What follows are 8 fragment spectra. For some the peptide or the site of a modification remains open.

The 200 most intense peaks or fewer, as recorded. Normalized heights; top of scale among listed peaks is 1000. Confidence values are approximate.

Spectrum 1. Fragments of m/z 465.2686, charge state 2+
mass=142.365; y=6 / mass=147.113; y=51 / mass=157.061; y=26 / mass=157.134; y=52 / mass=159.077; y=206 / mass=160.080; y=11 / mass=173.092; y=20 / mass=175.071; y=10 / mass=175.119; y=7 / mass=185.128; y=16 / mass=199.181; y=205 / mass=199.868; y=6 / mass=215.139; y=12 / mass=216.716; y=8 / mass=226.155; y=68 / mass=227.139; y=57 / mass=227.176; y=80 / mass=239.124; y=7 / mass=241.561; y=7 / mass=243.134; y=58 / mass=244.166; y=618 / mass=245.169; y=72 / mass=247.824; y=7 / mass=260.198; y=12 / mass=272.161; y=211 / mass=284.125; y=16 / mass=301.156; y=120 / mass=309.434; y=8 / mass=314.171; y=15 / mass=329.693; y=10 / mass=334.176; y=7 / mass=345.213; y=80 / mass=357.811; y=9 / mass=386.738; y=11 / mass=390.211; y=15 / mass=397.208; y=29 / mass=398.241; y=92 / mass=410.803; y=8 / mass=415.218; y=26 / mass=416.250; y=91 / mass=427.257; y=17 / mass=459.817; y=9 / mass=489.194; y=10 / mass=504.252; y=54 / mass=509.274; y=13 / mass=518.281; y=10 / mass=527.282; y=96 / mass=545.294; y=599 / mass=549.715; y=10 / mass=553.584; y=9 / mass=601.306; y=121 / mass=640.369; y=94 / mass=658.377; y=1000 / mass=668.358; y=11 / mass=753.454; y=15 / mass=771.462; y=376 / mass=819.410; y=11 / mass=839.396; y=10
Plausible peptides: {"SAILEATPK": "firm"}
Mods: none | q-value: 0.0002 | Taxon: Mus musculus | Measured neutral mass: 928.523 Da | Residues the ladder does not order: S1-A2
Peak assignments: 147.113 is y1, 157.134 is internal AI-CO, 159.077 is b2, 160.080 is b2+i, 173.092 is internal AT, 185.128 is internal AI, 199.181 is internal IL-CO, 215.139 is internal LE-CO, 226.155 is y2-H2O, 227.139 is y2-NH3, 227.176 is internal IL, 243.134 is internal LE, 244.166 is y2, 245.169 is y2+i, 272.161 is b3, 314.171 is internal LEA, 329.693 is y6^2, 345.213 is y3, 398.241 is y4-H2O, 415.218 is internal LEAT, 416.250 is y4, 427.257 is internal AILE, 527.282 is y5-H2O, 545.294 is y5, 640.369 is y6-H2O, 658.377 is y6, 668.358 is b7-H2O, 753.454 is y7-H2O, 771.462 is y7

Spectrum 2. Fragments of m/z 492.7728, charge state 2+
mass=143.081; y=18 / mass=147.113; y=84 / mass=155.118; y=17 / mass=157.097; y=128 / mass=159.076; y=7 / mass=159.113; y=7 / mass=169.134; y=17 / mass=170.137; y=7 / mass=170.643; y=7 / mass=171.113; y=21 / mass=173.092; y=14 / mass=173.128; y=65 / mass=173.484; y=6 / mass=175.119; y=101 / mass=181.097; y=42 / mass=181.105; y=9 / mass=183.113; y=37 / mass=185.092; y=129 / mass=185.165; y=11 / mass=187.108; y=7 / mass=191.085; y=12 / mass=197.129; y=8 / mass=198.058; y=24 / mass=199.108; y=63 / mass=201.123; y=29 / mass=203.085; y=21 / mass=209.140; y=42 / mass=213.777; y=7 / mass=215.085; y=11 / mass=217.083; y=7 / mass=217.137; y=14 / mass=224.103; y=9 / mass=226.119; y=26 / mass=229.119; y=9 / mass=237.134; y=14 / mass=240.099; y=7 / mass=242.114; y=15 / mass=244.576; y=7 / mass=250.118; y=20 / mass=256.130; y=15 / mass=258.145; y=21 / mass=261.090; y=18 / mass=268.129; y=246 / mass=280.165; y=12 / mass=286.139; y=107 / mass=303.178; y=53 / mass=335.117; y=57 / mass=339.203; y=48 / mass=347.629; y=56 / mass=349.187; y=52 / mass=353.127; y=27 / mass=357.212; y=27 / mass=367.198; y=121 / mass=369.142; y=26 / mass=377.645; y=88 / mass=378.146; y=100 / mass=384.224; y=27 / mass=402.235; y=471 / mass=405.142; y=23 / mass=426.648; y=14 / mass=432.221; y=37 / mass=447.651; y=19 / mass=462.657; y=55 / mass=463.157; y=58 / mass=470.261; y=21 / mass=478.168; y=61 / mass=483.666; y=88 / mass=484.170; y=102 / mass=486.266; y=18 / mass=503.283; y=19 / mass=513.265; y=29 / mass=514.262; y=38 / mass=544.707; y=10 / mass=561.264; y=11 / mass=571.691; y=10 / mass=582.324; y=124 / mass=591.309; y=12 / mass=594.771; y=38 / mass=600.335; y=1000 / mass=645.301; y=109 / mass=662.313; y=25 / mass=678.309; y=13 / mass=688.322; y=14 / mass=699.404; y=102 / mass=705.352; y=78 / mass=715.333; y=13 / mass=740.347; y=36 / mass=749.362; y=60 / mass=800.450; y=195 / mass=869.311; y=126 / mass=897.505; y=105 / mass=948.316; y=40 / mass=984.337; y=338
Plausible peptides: {"SPTVPTPGTK": "firm"}
Mods: none | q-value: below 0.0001 | Taxon: Mus musculus | Measured neutral mass: 983.531 Da | Residues the ladder does not order: P7-T9
Peak assignments: 147.113 is y1, 157.097 is a2, 159.076 is internal GT, 169.134 is internal VP-CO, 171.113 is internal PT-CO, 173.128 is internal TV-CO, 181.097 is internal PT-H2O, 183.113 is internal TV-H2O, 185.092 is b2, 197.129 is internal VP, 199.108 is internal PT, 201.123 is internal TV, 256.130 is internal TPG, 258.145 is a3, 268.129 is b3-H2O, 286.139 is b3, 367.198 is b4-H2O, 384.224 is y4-H2O, 402.235 is y4, 503.283 is y5, 582.324 is y6-H2O, 600.335 is y6, 699.404 is y7, 800.450 is y8, 897.505 is y9

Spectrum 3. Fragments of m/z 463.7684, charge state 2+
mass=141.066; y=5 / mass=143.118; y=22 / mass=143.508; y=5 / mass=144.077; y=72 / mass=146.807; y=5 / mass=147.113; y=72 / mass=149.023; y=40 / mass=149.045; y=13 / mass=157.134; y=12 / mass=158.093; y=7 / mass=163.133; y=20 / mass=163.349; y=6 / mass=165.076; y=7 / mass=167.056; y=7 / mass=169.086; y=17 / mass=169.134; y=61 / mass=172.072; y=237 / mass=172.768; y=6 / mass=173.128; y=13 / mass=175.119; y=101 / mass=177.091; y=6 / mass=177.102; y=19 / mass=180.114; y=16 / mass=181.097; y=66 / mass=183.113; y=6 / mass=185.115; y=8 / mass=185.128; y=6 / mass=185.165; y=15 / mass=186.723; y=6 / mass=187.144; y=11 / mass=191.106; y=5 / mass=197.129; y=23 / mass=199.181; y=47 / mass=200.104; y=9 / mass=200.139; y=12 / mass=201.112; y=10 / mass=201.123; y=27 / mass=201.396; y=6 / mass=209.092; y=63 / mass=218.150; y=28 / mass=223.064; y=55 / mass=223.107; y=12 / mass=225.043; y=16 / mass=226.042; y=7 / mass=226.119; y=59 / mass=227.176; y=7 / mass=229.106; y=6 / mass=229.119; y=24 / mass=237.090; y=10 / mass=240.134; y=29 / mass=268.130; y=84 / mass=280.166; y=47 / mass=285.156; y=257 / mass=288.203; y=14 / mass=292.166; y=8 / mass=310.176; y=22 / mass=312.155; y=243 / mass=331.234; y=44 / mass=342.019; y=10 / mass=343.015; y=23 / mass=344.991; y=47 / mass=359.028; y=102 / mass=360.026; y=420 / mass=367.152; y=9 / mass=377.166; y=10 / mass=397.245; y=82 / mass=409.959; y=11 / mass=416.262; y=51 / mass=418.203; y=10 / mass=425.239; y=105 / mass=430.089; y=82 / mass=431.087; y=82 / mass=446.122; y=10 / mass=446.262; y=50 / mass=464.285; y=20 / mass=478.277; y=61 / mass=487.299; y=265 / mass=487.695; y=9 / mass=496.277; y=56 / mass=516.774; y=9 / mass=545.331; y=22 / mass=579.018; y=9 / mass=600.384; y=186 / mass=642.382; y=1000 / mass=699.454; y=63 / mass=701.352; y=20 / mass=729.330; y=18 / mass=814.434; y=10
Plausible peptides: {"NGLPVDIAK": "firm"}
Mods: none | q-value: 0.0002 | Taxon: Mus musculus | Measured neutral mass: 925.522 Da | Residues the ladder does not order: N1-G2
Peak assignments: 144.077 is a2, 147.113 is y1, 157.134 is internal IA-CO, 169.134 is internal PV-CO, 172.072 is b2, 185.128 is internal IA, 197.129 is internal PV, 200.139 is y2-H2O, 201.123 is y2-NH3, 218.150 is y2, 229.119 is internal DI, 268.130 is b3-NH3, 285.156 is b3, 312.155 is internal PVD, 331.234 is y3, 425.239 is internal LPVD, 446.262 is y4, 496.277 is internal PVDIA, 545.331 is y5, 642.382 is y6

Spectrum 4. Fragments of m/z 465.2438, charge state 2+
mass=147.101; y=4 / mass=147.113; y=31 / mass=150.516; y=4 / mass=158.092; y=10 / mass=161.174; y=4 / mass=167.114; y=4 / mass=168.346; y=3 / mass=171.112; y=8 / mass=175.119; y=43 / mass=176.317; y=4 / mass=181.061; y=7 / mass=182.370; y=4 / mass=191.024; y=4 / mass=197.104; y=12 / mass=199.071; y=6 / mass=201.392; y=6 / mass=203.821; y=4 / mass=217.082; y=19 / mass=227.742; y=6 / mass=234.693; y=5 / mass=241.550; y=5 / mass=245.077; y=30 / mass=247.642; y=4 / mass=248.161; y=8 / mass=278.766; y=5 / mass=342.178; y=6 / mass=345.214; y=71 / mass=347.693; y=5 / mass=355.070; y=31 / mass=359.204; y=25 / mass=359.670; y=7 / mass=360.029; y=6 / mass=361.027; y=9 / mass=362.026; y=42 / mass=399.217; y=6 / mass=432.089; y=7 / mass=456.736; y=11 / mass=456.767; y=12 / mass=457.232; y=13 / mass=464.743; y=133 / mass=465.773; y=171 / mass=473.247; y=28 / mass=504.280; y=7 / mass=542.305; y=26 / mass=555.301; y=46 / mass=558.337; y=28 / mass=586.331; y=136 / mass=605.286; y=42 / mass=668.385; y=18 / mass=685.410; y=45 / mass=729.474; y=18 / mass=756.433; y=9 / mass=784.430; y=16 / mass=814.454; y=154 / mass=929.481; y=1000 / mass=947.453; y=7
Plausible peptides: {"DELGRPSR": "firm"}
Mods: none | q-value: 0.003 | Taxon: Mus musculus | Measured neutral mass: 928.473 Da | Residues the ladder does not order: L3-R5, P6-S7
Peak assignments: 158.092 is y1-NH3, 175.119 is y1, 217.082 is a2, 245.077 is b2, 342.178 is y3-NH3, 359.204 is y3, 399.217 is y7-NH3^2, 555.301 is y5-NH3, 668.385 is y6-NH3, 685.410 is y6, 814.454 is y7, 929.481 is prec

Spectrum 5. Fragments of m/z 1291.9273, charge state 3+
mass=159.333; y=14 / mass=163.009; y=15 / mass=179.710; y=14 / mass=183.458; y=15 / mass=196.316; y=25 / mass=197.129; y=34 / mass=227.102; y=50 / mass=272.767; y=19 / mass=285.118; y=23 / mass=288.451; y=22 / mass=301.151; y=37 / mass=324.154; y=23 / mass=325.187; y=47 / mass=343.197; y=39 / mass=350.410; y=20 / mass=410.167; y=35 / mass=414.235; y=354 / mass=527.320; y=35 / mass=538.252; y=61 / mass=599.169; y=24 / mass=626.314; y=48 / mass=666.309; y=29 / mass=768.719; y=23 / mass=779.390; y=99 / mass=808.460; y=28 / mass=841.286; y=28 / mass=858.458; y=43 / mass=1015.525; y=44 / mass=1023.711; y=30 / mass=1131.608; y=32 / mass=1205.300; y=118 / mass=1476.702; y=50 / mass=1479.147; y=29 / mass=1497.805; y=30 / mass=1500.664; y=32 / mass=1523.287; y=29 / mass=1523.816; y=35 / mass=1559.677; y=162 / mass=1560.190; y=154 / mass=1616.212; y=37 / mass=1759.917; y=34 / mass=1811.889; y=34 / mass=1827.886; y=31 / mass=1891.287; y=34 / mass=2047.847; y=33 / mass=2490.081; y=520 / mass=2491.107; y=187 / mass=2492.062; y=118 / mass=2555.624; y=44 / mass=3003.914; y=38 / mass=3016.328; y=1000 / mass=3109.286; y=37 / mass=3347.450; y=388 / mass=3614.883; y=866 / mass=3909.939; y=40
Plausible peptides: {"LTQAITETPENSVPEAEVEDDEGWMSHVLQFEDK": "good"}
Mods: none | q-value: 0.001 | Taxon: Mus musculus | Measured neutral mass: 3872.760 Da | Residues the ladder does not order: L1-Q3, T6-T8, P9-V13, P14-E22, G23-S26, H27-V28, F31-K34
Peak assignments: 197.129 is b2-H2O, 227.102 is internal PE, 301.151 is internal TQA, 325.187 is b3-H2O, 343.197 is b3, 414.235 is b4, 527.320 is b5, 538.252 is y4, 666.309 is y5, 779.390 is y6, 858.458 is b8, 1015.525 is y8, 1476.702 is y12, 2490.081 is y21, 3016.328 is y26, 3347.450 is y29

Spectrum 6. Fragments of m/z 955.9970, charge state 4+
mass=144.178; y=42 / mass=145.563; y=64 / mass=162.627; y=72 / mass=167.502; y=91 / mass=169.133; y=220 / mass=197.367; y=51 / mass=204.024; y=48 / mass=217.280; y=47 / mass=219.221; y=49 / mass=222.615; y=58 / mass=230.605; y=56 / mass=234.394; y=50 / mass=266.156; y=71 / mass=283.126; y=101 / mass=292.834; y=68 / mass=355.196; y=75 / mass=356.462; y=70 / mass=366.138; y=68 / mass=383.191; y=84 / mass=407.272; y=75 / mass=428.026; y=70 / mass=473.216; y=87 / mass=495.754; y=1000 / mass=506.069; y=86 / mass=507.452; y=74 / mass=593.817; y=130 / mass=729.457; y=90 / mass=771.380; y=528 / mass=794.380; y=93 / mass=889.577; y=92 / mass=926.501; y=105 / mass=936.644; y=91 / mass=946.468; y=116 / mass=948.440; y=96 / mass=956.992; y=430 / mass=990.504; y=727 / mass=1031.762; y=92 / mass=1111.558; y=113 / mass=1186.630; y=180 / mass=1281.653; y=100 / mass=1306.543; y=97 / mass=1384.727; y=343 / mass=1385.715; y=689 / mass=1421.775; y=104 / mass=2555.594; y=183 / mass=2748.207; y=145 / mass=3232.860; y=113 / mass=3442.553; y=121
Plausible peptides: {"AMQAAGQIPATALLPTM(+15.99)TPDGLAVTPTPVPVVGSQM(+15.99)TR": "tentative"}
Measured neutral mass: 3819.959 Da
Peak assignments: 383.191 is internal PDGL, 473.216 is b5, 495.754 is y9^2, 593.817 is y11^2, 771.380 is b8, 794.380 is y7, 926.501 is y9-CH4SO, 990.504 is y9, 1111.558 is b12, 1186.630 is y11, 1384.727 is y13, 1421.775 is y14-CH4SO

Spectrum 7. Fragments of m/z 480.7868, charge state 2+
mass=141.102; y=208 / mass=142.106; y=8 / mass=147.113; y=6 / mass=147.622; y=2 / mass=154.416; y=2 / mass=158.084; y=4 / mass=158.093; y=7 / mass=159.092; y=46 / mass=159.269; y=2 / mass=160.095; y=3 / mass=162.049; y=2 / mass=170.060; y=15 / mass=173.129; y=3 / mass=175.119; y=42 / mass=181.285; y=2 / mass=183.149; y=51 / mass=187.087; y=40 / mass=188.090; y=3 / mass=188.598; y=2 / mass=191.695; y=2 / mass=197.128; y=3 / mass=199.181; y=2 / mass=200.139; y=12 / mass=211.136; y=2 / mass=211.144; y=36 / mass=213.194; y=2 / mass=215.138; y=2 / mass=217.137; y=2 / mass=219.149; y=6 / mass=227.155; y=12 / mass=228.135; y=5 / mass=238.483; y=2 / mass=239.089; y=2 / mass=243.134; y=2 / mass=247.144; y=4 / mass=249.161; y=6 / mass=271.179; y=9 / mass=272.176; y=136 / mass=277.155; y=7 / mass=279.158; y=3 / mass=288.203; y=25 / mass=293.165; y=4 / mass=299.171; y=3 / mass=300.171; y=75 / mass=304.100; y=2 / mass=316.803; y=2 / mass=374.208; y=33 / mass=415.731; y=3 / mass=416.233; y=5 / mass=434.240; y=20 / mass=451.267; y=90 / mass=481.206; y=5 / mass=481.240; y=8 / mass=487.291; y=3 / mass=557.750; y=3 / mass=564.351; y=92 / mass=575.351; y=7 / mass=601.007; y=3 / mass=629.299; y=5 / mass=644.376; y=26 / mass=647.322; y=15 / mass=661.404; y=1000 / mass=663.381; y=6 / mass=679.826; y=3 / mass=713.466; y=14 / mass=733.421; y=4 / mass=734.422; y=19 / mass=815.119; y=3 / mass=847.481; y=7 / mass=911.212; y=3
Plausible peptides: {"IWPLYLR": "firm"}
Mods: none | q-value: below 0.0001 | Taxon: Mus musculus | Measured neutral mass: 959.559 Da | Residues the ladder does not order: none
Peak assignments: 158.093 is y1-NH3, 159.092 is Imm-W, 160.095 is Imm-W+i, 175.119 is y1, 183.149 is internal PL-CO, 211.144 is internal PL, 249.161 is internal LY-CO, 271.179 is y2-NH3, 272.176 is a2, 277.155 is internal LY, 288.203 is y2, 300.171 is b2, 374.208 is internal PLY, 415.731 is y6-NH3^2, 434.240 is y3-NH3, 451.267 is y3, 487.291 is internal PLYL, 564.351 is y4, 644.376 is y5-NH3, 661.404 is y5, 847.481 is y6

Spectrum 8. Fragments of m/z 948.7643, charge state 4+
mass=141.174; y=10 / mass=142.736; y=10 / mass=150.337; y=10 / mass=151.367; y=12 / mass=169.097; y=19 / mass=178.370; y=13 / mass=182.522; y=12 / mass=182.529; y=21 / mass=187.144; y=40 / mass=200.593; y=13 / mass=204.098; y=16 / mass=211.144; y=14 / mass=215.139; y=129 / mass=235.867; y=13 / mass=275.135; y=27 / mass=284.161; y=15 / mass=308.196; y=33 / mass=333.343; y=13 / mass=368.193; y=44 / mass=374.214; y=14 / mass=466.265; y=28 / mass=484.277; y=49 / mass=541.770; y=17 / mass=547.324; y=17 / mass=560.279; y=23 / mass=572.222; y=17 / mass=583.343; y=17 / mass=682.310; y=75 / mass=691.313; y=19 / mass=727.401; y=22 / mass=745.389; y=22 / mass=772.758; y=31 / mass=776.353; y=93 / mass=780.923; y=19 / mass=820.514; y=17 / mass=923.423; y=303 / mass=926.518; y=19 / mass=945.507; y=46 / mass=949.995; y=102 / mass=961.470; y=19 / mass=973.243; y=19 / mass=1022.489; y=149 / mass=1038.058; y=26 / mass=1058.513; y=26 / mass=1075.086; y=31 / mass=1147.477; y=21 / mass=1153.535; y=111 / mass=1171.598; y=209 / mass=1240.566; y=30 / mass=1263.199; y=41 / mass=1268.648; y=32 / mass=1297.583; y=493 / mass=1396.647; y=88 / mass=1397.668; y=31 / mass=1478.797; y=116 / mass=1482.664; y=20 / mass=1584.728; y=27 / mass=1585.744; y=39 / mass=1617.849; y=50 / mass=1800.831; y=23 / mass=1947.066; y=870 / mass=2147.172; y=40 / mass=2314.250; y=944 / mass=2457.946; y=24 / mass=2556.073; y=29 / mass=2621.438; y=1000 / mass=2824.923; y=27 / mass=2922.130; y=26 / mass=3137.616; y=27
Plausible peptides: {"LPPPPDQLSPEPPLPAAQPLTSASTLTRPEVPQPPR": "good"}
Mods: none | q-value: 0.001 | Taxon: Mus musculus | Measured neutral mass: 3791.028 Da | Residues the ladder does not order: L1-P2, P4-Q7, L8-S9, P10-E11, P13-L14, P15-A17, P19-R36
Peak assignments: 169.097 is internal PA, 187.144 is internal LT-CO, 211.144 is b2, 215.139 is internal LT, 308.196 is b3, 368.193 is internal PAAQ, 547.324 is internal PPLPAA, 745.389 is b7, 945.507 is b9, 1038.058 is y19^2, 1171.598 is b11, 1268.648 is b12, 1478.797 is b14, 1947.066 is y18, 2314.250 is y22, 2621.438 is y25

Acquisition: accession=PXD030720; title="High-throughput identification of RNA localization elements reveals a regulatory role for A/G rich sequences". The sample was sourced from Mus musculus. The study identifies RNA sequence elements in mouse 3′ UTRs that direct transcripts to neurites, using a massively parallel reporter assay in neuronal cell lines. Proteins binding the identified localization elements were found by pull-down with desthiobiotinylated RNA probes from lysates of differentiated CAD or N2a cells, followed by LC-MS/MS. The peptides result from digestion with trypsin. The instrument was Q Exactive HF. These are deconvoluted peaks, so an ion of higher charge, the precursor included, can appear at its 1+ m/z.